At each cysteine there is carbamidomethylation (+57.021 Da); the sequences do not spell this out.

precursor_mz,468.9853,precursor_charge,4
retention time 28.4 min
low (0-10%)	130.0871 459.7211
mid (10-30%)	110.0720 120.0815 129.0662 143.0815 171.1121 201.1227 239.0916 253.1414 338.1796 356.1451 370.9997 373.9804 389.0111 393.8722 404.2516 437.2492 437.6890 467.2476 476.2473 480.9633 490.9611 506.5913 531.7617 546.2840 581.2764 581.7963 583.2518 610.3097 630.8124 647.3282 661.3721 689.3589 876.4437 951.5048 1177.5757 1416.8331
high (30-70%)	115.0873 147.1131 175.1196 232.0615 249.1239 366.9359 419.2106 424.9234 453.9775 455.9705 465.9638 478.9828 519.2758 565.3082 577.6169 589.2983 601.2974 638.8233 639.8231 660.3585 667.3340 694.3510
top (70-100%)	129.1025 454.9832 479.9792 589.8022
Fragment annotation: {"b11++": 589.8022, "y9++": 589.2983, "y5": 694.3510, "y10++": 639.8231, "a2": 115.0873, "y4": 565.3082, "y1": 175.1196, "y11++": 689.3589, "b2": 143.0815, "y7++": 476.2473, "b11-NH3++": 581.2764, "y3": 437.2492, "y8-H2O++": 531.7617, "y2": 338.1796, "y7": 951.5048, "y9": 1177.5757, "y7-H2O++": 467.2476, "y10-H2O++": 630.8124, "immonium H": 110.0720, "internal-PEE": 356.1451}
Leading candidate: AATNHVTPEEKEQVYR selected as M+1
Conf.: 0.55
Alternative assignments: AATN(+0.98)HVTPEEKEQVYR - 0.35
Either deamidation, or the instrument picked a heavier isotope.
Species: Homo sapiens

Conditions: The sample was taken from Homo sapiens. The digesting enzyme was trypsin. Precursors were fragmented using HCD.